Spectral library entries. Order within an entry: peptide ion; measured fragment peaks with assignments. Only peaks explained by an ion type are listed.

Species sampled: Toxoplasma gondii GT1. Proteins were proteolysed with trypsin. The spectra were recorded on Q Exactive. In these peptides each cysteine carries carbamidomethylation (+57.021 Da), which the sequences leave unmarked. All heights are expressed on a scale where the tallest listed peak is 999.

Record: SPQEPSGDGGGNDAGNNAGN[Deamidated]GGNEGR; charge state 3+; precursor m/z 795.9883
175.118/82 = y1; 185.091/55 = b2; 226.118/80 = internal PQ; 229.092/36 = internal NN; 232.141/147 = y2; 258.108/47 = internal QE; 286.112/32 = internal GNN; 295.140/52 = y6^2+; 313.150/83 = b3; 355.160/73 = internal PQE
361.182/67 = y3; 414.197/68 = a4; 424.181/70 = b4-H2O; 425.167/32 = b4-NH3; 442.192/540 = b4; 532.244/101 = y5; 589.268/411 = y6; 626.282/54 = b6; 686.287/47 = y7-H2O; 704.294/268 = y7
743.313/77 = y8-H2O; 744.292/38 = y8-NH3; 761.315/999 = y8; 780.308/38 = b8-H2O; 798.324/100 = b8; 814.328/57 = y9-H2O; 832.353/357 = y9; 855.339/42 = b9; 894.356/40 = b10-H2O; 912.363/67 = b10
929.373/68 = y10-NH3; 946.400/149 = y10; 964.371/93 = y22-NH3^2+; 969.396/60 = b11; 1043.412/60 = y11-NH3; 1060.432/54 = y11; 1083.429/75 = b12; 1100.431/105 = y12-NH3; 1117.462/169 = y12; 1171.459/47 = y13-NH3
1181.419/34 = b13-NH3; 1198.473/92 = b13; 1269.495/43 = b14
Assignment confidence: 0.99